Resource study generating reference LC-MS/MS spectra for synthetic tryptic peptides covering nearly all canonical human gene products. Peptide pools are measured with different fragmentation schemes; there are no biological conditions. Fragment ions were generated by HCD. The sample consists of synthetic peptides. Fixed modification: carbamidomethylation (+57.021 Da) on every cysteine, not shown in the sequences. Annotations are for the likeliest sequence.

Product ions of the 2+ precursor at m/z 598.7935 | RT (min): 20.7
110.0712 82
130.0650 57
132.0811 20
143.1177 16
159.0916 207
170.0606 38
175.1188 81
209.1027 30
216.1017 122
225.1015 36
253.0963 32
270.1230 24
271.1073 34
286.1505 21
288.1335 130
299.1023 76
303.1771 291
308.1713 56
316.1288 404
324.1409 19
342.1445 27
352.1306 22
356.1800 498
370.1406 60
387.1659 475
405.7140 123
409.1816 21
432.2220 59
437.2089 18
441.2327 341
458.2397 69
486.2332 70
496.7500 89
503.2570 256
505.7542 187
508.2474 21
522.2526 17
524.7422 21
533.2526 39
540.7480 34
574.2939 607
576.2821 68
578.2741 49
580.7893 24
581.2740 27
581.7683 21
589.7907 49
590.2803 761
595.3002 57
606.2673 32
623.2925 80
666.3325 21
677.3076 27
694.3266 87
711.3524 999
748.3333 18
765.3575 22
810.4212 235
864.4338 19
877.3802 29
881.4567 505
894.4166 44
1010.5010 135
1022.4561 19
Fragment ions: 175.1188 y1 +R; 303.1771 y2 +Q; 432.2220 y3 +E; 503.2570 y4 +A; 574.2939 y5 +A; 711.3524 y6 +H; 356.1800 y6++; 810.4212 y7 +V; 405.7140 y7++; 881.4567 y8 +A; 441.2327 y8++; 1010.5010 y9 +E; 505.7542 y9++; 316.1288 b2 +WE; 387.1659 b3 +A; 486.2332 b4 +V; 623.2925 b5 +H; 694.3266 b6 +A; 894.4166 b8 +AE; 286.1505 y2-NH3; 864.4338 y8-NH3; 496.7500 y9-H2O++; 288.1335 a2; 458.2397 a4; 595.3002 a5; 666.3325 a6; 589.7907 precursor-H2O++; 590.2803 precursor-NH3++; 209.1027 internal HA; 308.1713 internal AVH; 409.1816 internal HAAE; 110.0712 imm H; 159.0916 imm W
Suggested sequence: WEAVHAAEQR, probability 99%
Chemical formula: C52H77N17O16
Precursor mass error: -0.8 ppm